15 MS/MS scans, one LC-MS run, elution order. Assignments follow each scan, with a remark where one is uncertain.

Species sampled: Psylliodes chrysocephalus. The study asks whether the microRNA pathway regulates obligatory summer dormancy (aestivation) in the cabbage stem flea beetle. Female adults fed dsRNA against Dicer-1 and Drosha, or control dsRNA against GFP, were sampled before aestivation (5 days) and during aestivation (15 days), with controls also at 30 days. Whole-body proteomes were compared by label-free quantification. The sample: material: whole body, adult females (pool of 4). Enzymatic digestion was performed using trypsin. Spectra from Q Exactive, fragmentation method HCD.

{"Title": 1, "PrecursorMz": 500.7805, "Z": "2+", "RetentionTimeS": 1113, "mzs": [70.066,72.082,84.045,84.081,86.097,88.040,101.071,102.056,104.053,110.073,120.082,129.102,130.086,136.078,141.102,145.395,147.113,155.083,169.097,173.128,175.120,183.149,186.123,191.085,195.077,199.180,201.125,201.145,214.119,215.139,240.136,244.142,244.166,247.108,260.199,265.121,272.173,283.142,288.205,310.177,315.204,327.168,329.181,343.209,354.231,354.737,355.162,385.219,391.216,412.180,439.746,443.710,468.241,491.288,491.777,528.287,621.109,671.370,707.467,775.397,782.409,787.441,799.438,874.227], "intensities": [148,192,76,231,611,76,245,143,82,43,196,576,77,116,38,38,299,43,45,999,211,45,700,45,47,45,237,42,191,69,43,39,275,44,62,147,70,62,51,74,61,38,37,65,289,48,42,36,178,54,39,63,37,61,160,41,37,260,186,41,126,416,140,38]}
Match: SIQGPQEIK as its M+1 isotope
How sure: 0.95
Other contenders: none close
Explained intensity: 49%
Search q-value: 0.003
Order not fixed by the main ion series: S1-I2, G4-E7
What each peak is:
70.07 immonium P
84.05 immonium E-H2O
84.08 immonium K-NH3
86.10 immonium L/I
101.07 immonium Q
102.06 immonium E
129.10 y1-H2O
130.09 y1-NH3
147.11 y1
173.13 a2
201.13 b2
260.20 y2
283.14 int QGP
329.18 b3
355.16 int PQE
391.22 y7-H2O(2+)
671.37 y6
782.41 y7-NH3
799.44 y7

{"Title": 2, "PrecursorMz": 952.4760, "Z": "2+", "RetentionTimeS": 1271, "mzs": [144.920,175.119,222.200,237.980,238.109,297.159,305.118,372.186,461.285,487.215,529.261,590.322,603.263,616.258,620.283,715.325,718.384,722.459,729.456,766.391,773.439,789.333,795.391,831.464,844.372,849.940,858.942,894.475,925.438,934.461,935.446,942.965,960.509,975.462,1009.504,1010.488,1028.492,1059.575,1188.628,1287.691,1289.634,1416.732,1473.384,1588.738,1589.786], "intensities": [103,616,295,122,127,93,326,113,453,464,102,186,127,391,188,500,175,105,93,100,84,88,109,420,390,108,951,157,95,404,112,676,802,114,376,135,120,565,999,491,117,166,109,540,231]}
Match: GEKGDEVEVELQETGKR as its M+1 isotope
How sure: 0.99
Other contenders: none close
Explained intensity: 67%
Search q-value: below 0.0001
Order not fixed by the main ion series: G1-E2, K3-G4, T14-K16
What each peak is:
175.12 y1
297.16 b3-H2O
372.19 b4
461.29 y4
487.22 b5
590.32 y5
616.26 b6
715.33 b7
718.38 y6
766.39 y13(2+)
831.46 y7
844.37 b8
849.94 y15-H2O(2+)
858.94 y15(2+)
925.44 b9-H2O
942.97 precursor-H2O(2+)
960.51 y8
1059.58 y9
1188.63 y10
1287.69 y11
1416.73 y12

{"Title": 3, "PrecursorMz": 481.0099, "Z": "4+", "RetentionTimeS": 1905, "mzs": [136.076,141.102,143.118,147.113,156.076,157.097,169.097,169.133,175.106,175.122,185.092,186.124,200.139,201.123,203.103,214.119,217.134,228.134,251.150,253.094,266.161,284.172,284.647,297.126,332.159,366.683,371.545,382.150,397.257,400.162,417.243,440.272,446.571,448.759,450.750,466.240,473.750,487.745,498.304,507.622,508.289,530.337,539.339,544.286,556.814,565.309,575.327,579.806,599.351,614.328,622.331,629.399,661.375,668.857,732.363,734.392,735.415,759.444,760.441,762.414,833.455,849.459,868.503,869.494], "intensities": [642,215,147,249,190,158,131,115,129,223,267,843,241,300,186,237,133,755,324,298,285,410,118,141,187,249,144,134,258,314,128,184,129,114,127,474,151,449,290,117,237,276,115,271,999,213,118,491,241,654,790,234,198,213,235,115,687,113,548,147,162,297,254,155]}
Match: FDHPVQLHLAYTTLHK as its M+1 isotope
How sure: 0.99
Other contenders: none close
Explained intensity: 26%
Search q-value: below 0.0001
Order not fixed by the main ion series: F1-H3, P4-H8
What each peak is:
136.08 immonium Y
147.11 y1
266.16 y2-H2O
284.17 y2
382.15 b3-H2O
397.26 y3
400.16 b3
487.75 b8(2+)
498.30 y4
507.62 y13(3+)
544.29 b9(2+)
575.33 int PVQLH
579.81 b10(2+)
599.35 y5
762.41 y6
833.46 y7

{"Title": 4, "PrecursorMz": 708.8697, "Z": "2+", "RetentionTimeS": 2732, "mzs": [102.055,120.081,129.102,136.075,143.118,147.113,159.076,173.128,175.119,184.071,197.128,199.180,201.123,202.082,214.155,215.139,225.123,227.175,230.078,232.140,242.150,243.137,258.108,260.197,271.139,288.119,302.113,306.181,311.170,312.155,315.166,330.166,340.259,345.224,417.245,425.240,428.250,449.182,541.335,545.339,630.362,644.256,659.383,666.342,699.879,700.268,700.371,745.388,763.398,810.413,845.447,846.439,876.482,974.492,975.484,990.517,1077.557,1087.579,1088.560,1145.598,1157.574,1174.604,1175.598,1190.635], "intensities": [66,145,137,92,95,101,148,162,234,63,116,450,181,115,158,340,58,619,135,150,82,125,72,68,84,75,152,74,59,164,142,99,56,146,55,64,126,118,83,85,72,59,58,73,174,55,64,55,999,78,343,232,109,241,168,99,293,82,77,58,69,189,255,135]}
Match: Q(deam)ISLEGENSIIGR
How sure: 0.95
Other contenders: none close
Error: -0.5 ppm
Explained intensity: 31%
Order not fixed by the main ion series: Q1-I2, G6-E7, S9-I10
What each peak is:
102.06 a1
175.12 y1
215.14 a2
225.12 b2-H2O
232.14 y2
312.16 b3-H2O
315.17 int NSI
330.17 b3
345.22 y3
425.24 b4-H2O
428.25 int NSII
545.34 y5
659.38 y6
845.45 y8
974.49 y9
1087.58 y10
1157.57 y11-NH3
1174.60 y11
1175.60 y11 M+1

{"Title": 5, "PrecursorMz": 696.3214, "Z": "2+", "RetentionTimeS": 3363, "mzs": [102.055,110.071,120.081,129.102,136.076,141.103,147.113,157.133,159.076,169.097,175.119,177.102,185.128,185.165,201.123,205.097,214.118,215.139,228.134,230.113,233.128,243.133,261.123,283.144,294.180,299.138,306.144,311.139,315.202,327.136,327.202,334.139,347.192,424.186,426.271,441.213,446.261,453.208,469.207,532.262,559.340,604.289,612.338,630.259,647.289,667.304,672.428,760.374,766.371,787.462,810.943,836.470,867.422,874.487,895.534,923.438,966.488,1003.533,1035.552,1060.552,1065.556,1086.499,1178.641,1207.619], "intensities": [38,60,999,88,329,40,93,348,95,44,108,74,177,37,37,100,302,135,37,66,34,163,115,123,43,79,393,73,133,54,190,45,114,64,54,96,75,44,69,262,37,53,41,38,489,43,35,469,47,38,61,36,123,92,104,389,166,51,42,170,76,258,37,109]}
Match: TGFYYLN(deam)GNWR
How sure: 0.99
Other contenders: none close
Error: -1.7 ppm
Explained intensity: 53%
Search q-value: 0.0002
Order not fixed by the main ion series: T1-G2, G8-W10
What each peak is:
120.08 immonium F
136.08 immonium Y
159.08 b2
175.12 y1
177.10 int GF-CO
205.10 int GF
283.14 int FY-CO
299.14 int YY-CO
306.14 b3
311.14 int FY
327.14 int YY
441.21 a4
469.21 b4
532.26 y4
630.26 y5-NH3
647.29 y5
760.37 y6
923.44 y7
1086.50 y8

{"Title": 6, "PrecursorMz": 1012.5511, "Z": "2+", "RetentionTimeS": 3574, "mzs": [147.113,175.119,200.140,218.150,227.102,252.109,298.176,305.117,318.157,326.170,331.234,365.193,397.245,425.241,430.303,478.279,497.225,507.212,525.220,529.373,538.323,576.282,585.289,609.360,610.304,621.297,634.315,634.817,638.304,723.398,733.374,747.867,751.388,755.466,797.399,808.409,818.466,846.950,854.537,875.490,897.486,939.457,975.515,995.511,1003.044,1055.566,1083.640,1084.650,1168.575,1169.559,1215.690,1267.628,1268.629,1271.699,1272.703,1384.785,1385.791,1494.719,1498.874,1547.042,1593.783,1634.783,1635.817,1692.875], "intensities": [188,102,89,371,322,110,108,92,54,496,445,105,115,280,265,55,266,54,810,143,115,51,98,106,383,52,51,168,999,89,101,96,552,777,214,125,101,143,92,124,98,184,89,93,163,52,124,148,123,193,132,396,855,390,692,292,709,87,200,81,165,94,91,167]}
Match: SWGGHIIGMTQVPEVVLAK as its M+2 isotope
How sure: 0.98
Other contenders: none close
Explained intensity: 75%
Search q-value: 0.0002
Order not fixed by the main ion series: S1-H5, T10-Q11, P13-E14
What each peak is:
147.11 y1
200.14 y2-H2O
218.15 y2
227.10 int PE
252.11 int GGH
326.17 int VPE
331.23 y3
365.19 int GGHI
425.24 int VPEV
430.30 y4
497.23 a5
507.21 b5-H2O
525.22 b5
529.37 y5
538.32 int PEVVL
609.36 int PEVVLA
634.32 b12(2+)
634.82 b12(2+) M+1
638.30 b6
723.40 a7
733.37 b7-H2O
751.39 b7
755.47 y7
808.41 b8
854.54 y8
939.46 b9
1083.64 y10
1084.65 y10 M+1
1267.63 b12
1268.63 b12 M+1
1271.70 y12
1272.70 y12 M+1
1384.79 y13
1385.79 y13 M+1

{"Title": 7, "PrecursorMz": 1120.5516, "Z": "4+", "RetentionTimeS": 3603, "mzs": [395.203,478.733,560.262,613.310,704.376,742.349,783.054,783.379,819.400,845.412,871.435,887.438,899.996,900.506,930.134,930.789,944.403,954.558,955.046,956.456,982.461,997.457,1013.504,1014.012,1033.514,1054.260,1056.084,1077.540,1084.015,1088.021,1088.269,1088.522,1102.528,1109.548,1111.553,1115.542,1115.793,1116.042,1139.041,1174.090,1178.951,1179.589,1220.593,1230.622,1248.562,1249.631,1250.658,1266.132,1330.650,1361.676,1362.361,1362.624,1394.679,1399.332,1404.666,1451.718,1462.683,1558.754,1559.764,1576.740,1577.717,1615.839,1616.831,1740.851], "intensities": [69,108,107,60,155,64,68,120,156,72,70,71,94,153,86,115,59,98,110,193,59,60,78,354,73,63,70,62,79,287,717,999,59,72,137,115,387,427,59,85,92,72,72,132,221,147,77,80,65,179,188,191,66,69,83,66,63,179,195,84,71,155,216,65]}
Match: KHEAFESDLAAHQDRVEQIAAIAQELNTLEYHDSASVNAR as its M+2 isotope
How sure: 0.85
Other contenders: something unlisted (0.15)
Explained intensity: 59%
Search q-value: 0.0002
Order not fixed by the main ion series: A4-F5, S7-D8, L9-E17, Q18-A21, Q24-E25, S34-R40
What each peak is:
395.20 b3
478.73 y9(2+)
560.26 y10(2+)
613.31 b5
704.38 y7
742.35 b6
783.05 b21(3+)
819.40 y8
845.41 y15(2+)
930.13 b25(3+)
944.40 b8
956.46 y9
982.46 b17(2+)
1088.02 y39(4+)
1088.27 y39(4+) M+1
1088.52 y39(4+) M+2
1115.54 precursor-H2O(4+)
1115.79 precursor-NH3(4+)
1116.04 precursor-NH3(4+) M+1
1174.09 b21(2+)
1230.62 b22(2+)
1248.56 y11
1266.13 b23(2+)
1361.68 y37(3+)
1394.68 b25(2+)
1404.67 y38(3+)
1462.68 y13
1558.75 b28(2+)
1576.74 y14

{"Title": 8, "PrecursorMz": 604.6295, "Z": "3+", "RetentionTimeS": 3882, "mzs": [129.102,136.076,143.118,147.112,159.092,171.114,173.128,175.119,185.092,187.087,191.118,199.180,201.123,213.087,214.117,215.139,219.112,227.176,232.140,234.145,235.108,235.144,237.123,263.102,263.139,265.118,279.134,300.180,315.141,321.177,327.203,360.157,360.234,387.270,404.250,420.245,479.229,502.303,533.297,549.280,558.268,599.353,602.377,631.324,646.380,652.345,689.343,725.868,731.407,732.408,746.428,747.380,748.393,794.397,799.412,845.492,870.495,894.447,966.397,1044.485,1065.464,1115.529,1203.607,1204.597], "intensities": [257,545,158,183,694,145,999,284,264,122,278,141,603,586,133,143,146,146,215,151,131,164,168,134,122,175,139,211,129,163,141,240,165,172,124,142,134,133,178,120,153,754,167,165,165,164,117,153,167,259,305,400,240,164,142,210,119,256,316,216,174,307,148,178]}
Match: EESRDFMAVFPDIVR as its M+1 isotope
How sure: 0.75
Other contenders: something unlisted (0.25)
What each peak is:
175.12 y1
300.18 y5(2+)
387.27 y3
502.30 y4
599.35 y5
746.43 y6
845.49 y7
966.40 b8
1065.46 b9

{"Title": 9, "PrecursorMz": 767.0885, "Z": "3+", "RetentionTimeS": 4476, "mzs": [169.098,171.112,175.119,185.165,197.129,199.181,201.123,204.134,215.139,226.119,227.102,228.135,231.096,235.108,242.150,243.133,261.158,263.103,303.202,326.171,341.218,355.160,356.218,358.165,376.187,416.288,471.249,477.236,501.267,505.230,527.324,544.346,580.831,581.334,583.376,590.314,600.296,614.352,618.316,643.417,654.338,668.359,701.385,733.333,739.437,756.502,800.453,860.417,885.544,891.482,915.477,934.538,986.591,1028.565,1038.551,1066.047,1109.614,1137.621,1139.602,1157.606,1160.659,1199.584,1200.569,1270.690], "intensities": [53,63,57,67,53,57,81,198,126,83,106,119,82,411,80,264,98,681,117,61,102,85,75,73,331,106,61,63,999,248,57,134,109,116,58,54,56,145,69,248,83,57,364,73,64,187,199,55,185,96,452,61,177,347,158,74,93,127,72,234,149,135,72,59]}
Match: NANGPRPALFVPEVSFELLVK as its M+2 isotope
How sure: 0.35
Other contenders: something unlisted (0.65)
What each peak is:
580.83 y10(2+)
581.33 y10(2+) M+1
891.48 b9
1038.55 b10
1137.62 b11
1160.66 y10

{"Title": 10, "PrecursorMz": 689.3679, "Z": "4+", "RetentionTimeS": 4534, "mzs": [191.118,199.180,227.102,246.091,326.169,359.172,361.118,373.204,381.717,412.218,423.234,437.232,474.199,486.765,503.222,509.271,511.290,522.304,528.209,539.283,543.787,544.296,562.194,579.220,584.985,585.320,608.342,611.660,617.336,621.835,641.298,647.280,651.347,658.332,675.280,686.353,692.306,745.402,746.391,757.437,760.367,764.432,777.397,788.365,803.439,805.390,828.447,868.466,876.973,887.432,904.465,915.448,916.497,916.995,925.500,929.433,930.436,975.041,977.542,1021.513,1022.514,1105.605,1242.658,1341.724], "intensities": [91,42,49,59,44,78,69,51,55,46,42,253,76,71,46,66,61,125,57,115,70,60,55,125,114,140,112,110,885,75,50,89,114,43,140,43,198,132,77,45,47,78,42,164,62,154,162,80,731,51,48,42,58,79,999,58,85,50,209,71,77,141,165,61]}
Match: AFDNMLIVPPGSGIVHQVNLEYLAR as its M+1 isotope
How sure: 0.99
Other contenders: none close
Explained intensity: 74%
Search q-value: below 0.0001
Order not fixed by the main ion series: A1-M5, G11-I14, V18-N19, Y22-R25
What each peak is:
191.12 a2
246.09 int NM
359.17 int NML
361.12 int DNM
412.22 int PGSGI
474.20 int DNML
509.27 int PPGSGI
511.29 int PGSGIV
522.30 y4
544.30 y9-H2O(2+)
562.19 b5-NH3
579.22 b5
584.99 y16(3+)
585.32 y16(3+) M+1
617.34 y17(3+)
621.84 y10(2+)
651.35 y5
675.28 b6-NH3
692.31 b6
764.43 y6
777.40 a7
788.37 b7-NH3
805.39 b7
828.45 y15(2+)
868.47 y16-NH3(2+)
876.97 y16(2+)
887.43 b8-NH3
904.47 b8
916.50 y17-H2O(2+)
917.00 y17-H2O(2+) M+1
925.50 y17(2+)
975.04 y18(2+)
977.54 y8
1105.61 y9
1242.66 y10
1341.72 y11

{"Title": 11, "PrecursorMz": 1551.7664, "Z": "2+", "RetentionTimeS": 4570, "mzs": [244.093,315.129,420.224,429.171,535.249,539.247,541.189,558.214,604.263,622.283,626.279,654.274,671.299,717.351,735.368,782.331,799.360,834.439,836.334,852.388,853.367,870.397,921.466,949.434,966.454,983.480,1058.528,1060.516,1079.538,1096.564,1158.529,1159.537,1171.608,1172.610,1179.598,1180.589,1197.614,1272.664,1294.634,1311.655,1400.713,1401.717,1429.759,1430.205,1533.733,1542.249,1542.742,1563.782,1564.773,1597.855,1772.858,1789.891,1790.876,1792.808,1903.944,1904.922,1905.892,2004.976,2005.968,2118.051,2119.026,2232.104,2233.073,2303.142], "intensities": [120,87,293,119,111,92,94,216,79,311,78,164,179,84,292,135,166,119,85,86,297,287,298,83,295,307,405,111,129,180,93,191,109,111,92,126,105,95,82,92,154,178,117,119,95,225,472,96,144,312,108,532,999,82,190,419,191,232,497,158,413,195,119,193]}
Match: NEGQELQALLTNPEYTQIHSVLSDSWK as its M+2 isotope
How sure: 0.80
Other contenders: NEGQELQALLTNPEYTQ(deam)IHSVLSDSWK as its M+1 isotope (0.15)
What each peak is (best match):
244.09 b2
315.13 int EGQ
420.22 y3
429.17 b4
535.25 y4
541.19 b5-NH3
558.21 b5
622.28 y5
654.27 b6-NH3
671.30 b6
717.35 y6-H2O
735.37 y6
782.33 b7-NH3
799.36 b7
834.44 y7
852.39 b8-H2O
853.37 b8-NH3
870.40 b8
921.47 y8
966.45 b9-NH3
983.48 b9
1058.53 y9
1079.54 b10-NH3
1096.56 b10
1171.61 y10
1172.61 y10 M+1
1179.60 b11-H2O
1180.59 b11-NH3
1197.61 b11
1294.63 b12-NH3
1311.66 b12
1400.71 y12
1401.72 y12 M+1
1542.25 precursor-NH3(2+)
1542.74 precursor-NH3(2+) M+1
1563.78 y13
1564.77 y13 M+1
1772.86 y15-NH3
1789.89 y15
2004.98 y17
2005.97 y17 M+1
2118.05 y18

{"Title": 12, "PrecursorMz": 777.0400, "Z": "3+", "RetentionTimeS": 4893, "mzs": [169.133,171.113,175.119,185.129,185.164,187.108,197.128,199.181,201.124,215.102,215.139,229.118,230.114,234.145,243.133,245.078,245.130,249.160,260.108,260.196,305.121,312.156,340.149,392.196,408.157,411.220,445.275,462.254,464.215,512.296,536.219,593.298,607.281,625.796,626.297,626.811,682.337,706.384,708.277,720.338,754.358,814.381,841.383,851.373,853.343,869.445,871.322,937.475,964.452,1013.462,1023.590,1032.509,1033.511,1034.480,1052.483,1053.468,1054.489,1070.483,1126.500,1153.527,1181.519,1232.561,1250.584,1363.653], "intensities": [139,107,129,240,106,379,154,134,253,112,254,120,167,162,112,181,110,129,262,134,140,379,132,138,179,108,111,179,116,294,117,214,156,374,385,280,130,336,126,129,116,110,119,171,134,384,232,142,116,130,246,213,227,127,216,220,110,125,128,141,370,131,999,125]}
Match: YTQAEDYPVDLYYLMDLSK as its M+2 isotope
How sure: 0.90
Other contenders: none close
Explained intensity: 17%
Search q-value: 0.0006
Order not fixed by the main ion series: Y1-A4, E5-D6, Y7-L11, D16-L17, S18-K19
What each peak is:
234.15 y2
462.25 y4
464.22 b4
593.30 y5
706.38 y6
708.28 b6
853.34 b7-H2O
869.45 y7
1032.51 y8
1033.51 y8 M+1

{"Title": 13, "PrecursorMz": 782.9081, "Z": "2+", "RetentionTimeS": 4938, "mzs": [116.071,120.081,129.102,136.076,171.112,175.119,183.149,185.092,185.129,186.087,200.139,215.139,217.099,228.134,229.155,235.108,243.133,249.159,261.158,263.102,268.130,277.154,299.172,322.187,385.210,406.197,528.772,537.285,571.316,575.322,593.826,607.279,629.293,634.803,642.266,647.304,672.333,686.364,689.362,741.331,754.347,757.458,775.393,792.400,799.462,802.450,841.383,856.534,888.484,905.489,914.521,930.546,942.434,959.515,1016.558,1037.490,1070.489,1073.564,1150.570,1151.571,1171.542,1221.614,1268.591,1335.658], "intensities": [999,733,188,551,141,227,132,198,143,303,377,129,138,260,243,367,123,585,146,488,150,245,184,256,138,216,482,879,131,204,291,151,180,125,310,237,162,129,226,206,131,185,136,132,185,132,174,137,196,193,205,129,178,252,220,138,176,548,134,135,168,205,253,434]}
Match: FDPSTVKDFLANIP as its M+1 isotope
How sure: 0.99
Other contenders: none close
Explained intensity: 33%
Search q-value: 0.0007
Order not fixed by the main ion series: F1-D2, P3-T5, D8-F9
What each peak is:
116.07 y1
120.08 immonium F
229.16 y2
235.11 a2
263.10 b2
299.17 int LAN
385.21 int PSTV
593.83 y11-H2O(2+)
629.29 b6-H2O
647.30 b6
775.39 b7
1016.56 y9
1037.49 b9
1150.57 b10
1151.57 b10 M+1
1221.61 b11
1335.66 b12

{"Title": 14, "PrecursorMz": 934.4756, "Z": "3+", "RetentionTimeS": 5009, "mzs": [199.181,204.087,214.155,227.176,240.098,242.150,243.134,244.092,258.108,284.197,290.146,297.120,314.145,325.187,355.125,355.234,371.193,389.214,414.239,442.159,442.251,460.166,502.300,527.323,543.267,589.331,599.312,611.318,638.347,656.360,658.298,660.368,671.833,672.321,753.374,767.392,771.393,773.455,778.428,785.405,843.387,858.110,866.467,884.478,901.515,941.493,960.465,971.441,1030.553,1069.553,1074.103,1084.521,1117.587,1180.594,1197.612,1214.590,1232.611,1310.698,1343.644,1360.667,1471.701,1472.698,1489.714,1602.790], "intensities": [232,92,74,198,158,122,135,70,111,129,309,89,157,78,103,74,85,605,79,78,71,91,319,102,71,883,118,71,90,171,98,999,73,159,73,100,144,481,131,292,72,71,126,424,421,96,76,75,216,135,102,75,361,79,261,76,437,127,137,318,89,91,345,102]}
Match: ILGATAEEVGQQIEQDSEQLASIVDR as its M+2 isotope
How sure: 0.99
Other contenders: none close
Explained intensity: 84%
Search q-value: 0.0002
Order not fixed by the main ion series: T5-A6, D25-R26
What each peak is:
199.18 a2
214.16 int QI-CO
227.18 b2
240.10 int EQ-H2O
242.15 int QI
243.13 int IE
244.09 int QD
258.11 int EQ
284.20 b3
290.15 y2
314.15 int GQQ
355.23 b4
371.19 int QIE
389.21 y3
442.25 y8-H2O(2+)
460.17 int EQDS
502.30 y4
527.32 b6
589.33 y5
638.35 b7-H2O
656.36 b7
660.37 y6
671.83 y12-H2O(2+)
672.32 y12-NH3(2+)
767.39 b8-H2O
773.46 y7
785.41 b8
866.47 b9-H2O
884.48 b9
901.52 y8
941.49 b10
1030.55 y9
1069.55 b11
1117.59 y10
1180.59 b12-NH3
1197.61 b12
1232.61 y11
1310.70 b13
1360.67 y12
1471.70 y13-H2O
1472.70 y13-NH3
1489.71 y13
1602.79 y14

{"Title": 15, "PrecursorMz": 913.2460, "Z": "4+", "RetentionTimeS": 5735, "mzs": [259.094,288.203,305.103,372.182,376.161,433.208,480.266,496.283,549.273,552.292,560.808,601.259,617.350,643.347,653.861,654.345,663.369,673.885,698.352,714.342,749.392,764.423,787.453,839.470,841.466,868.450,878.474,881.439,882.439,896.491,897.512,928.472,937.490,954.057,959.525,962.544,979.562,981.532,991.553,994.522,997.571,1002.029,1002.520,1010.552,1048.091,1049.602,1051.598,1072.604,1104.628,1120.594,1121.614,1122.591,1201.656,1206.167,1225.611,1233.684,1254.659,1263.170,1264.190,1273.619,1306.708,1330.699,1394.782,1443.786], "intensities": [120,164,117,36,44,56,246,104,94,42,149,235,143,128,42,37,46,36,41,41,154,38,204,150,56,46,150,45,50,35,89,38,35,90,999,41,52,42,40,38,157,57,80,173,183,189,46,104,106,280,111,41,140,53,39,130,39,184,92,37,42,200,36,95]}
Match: SVPPGLANLTNLEILNLANNFIEELPLSLSSMPK as its M+1 isotope
How sure: 0.85
Other contenders: something unlisted (0.15)
Explained intensity: 31%
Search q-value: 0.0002
Order not fixed by the main ion series: S1-E13, I14-N16, L17-F21, P26-L27, S28-L29, S30-K34
What each peak is:
376.16 int NNF
480.27 y9(2+)
549.27 y5
749.39 y7
959.53 y9
1002.03 y18(2+)
1072.60 y10
1201.66 y11
1306.71 b13
1330.70 y12
1443.79 y13